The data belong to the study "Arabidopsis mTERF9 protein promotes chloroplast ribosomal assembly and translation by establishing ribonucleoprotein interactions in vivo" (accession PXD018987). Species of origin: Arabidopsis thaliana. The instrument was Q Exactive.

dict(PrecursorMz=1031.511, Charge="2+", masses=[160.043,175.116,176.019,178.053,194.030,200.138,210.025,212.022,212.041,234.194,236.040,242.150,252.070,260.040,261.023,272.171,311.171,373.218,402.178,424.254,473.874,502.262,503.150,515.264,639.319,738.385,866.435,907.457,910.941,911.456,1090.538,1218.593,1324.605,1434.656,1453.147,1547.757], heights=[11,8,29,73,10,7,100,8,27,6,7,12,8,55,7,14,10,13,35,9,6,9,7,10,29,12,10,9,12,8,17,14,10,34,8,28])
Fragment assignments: 175.116: y1, 242.150: b2, 272.171: y2, 373.218: y3, 402.178: b3, 502.262: y4, 515.264: b4, 639.319: y5, 738.385: y6, 866.435: y7, 910.941: y15²⁺, 911.456: y15²⁺ M+1, 1090.538: y9, 1218.593: y10, 1324.605: b11, 1434.656: y12, 1547.757: y13
Leading candidate: LQC(+57.02)ILSEQSHQVHETPR
How sure: near certain, 99%
Monoisotopic mass: 2061.0062 Da; Intensity explained: 41%; Cleavages seen: 13 of 16; Observed mass: 2061.007 Da; Residues the ladder does not order: L1-Q2, S6-E7, S9-H10